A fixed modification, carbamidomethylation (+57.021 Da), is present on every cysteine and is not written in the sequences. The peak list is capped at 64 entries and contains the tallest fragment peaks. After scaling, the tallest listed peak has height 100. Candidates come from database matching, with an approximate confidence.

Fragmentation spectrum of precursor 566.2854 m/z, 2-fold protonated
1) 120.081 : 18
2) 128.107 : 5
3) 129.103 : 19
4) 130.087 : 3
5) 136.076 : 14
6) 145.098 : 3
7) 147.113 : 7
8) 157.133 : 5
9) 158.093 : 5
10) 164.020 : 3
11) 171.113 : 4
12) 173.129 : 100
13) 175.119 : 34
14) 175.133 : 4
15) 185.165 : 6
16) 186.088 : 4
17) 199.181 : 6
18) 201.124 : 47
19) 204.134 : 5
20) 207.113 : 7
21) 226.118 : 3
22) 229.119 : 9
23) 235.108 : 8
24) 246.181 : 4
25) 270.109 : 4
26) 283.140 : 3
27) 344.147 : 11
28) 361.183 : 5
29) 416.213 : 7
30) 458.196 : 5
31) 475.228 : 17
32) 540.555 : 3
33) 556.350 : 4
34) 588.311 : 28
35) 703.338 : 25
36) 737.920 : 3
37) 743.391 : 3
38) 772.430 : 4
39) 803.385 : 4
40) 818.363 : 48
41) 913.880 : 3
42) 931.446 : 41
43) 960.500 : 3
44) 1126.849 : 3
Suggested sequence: SLIDDINADR
How sure: secure, 99%
Elemental formula: C46H78N14O19
Monoisotopic mass: 1130.5568 Da
Backbone bonds with an ion: 7 of 9
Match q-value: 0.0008
Order not shown by the fragments: S1-L2, A8-D9
Annotation: 175.119 y1 | 361.183 y3 | 475.228 y4 | 588.311 y5 | 703.338 y6 | 818.363 y7 | 931.446 y8 | 201.124 b2 | 158.093 y1-NH3 | 458.196 y4-NH3 | 173.129 a2 | 186.088 int. NA | 229.119 int. ID | 344.147 int. IDD

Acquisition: Sample conditions: organism: Clostridium kluyveri-dominated enrichment culture; material: cell pellet; medium: mineral medium. Enzyme: trypsin. Peptides were fragmented with HCD and the spectra were recorded on Q Exactive.